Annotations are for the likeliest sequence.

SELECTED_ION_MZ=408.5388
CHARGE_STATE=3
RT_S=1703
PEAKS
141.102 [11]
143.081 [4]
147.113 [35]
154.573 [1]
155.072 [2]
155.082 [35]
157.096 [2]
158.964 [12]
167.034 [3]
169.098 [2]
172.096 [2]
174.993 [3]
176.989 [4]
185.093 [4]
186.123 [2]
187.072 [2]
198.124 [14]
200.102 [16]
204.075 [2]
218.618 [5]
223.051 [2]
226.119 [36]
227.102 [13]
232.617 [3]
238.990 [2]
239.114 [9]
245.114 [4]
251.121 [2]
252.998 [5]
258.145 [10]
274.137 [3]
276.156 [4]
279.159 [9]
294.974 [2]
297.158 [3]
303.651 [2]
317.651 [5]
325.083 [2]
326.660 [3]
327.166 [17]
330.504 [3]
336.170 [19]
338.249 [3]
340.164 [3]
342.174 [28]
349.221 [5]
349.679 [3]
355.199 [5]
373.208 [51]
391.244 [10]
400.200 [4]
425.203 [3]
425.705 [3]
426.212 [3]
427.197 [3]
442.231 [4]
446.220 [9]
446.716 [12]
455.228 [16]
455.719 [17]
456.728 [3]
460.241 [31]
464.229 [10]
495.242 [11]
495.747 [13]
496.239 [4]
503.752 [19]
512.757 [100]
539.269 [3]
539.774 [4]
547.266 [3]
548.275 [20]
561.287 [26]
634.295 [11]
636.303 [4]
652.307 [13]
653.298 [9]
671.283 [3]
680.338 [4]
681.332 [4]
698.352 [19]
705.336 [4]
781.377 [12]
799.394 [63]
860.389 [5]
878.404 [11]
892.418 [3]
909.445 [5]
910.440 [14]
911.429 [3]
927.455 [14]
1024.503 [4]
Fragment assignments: 147.113 (y1 +K), 276.156 (y2 +E), 373.208 (y3 +P), 460.241 (y4 +S), 561.287 (y5 +T), 698.352 (y6 +H), 349.679 (y6^2), 799.394 (y7 +T), 400.200 (y7^2), 927.455 (y8 +Q), 464.229 (y8^2), 1024.503 (y9 +P), 512.757 (y9^2), 342.174 (y9^3), 548.275 (y10^2 +A), 200.102 (b3 +GAA), 297.158 (b4 +P), 426.212 (b9^2), 258.145 (y2-H2O), 355.199 (y3-H2O), 442.231 (y4-H2O), 680.338 (y6-H2O), 681.332 (y6-NH3), 781.377 (y7-H2O), 909.445 (y8-H2O), 910.440 (y8-NH3), 455.228 (y8-H2O^2), 455.719 (y8-NH3^2), 503.752 (y9-H2O^2), 539.269 (y10-H2O^2), 141.102 (int. AP-CO), 143.081 (int. AA), 157.096 (int. SP-CO), 169.098 (int. AP), 185.093 (int. SP), 198.124 (int. PQ-CO), 226.119 (int. PQ), 227.102 (int. PE), 239.114 (int. TH), 327.166 (int. PQT), 340.164 (int. THT), 427.197 (int. THTS), 652.307 (int. PQTHTS), 539.774 (y10-H2O^2+i)
Possible peptides:
- GAAPQTHTSPEK	very strong
Precursor error: +0.3 ppm | Explained intensity: 72% | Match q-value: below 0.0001 | Protein: TetR family transcriptional regulator (B9G79_08350, A0A1Z3N7X2) | Species: Bdellovibrio bacteriovorus

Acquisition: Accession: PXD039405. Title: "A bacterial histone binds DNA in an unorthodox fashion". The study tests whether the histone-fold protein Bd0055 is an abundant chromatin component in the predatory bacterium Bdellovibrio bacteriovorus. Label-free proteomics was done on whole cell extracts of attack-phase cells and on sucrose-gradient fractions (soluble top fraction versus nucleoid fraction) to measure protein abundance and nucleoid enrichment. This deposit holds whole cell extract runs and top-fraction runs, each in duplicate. Conditions of this sample: organism: Bdellovibrio bacteriovorus; material: cells; extract: whole cell extract; method: Q Exactive, HCD, 120 min gradient. The protease here was trypsin. Fragmentation technique: HCD.